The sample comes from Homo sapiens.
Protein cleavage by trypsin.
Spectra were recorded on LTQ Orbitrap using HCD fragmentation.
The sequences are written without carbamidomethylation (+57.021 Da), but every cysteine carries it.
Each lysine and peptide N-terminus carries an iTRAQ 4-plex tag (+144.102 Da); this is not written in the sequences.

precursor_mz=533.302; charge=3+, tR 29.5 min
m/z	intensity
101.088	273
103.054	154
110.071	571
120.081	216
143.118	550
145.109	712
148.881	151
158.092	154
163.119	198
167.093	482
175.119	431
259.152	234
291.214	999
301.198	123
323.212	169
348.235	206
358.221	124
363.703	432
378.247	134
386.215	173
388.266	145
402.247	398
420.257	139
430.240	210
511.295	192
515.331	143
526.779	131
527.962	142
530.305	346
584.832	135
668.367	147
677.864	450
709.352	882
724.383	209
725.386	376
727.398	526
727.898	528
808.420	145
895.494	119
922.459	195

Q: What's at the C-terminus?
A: The residue is lysine (K).

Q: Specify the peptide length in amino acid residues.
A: Residue count: 11.

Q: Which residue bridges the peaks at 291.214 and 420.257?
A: The spacing comes out at 129.043. That corresponds to glutamate (E), residue mass 129.043.

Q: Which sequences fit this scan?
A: VGEFSGANKEK
How sure: 0.99

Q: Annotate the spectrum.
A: imm. F = 120.08 | tag ion = 145.11 | y1 = 291.21 | b2 = 301.20 | a3 = 402.25 | y2 = 420.26 | b3 = 430.24 | y7^2 = 511.30 | y8^2 = 584.83 | y10^2 = 677.86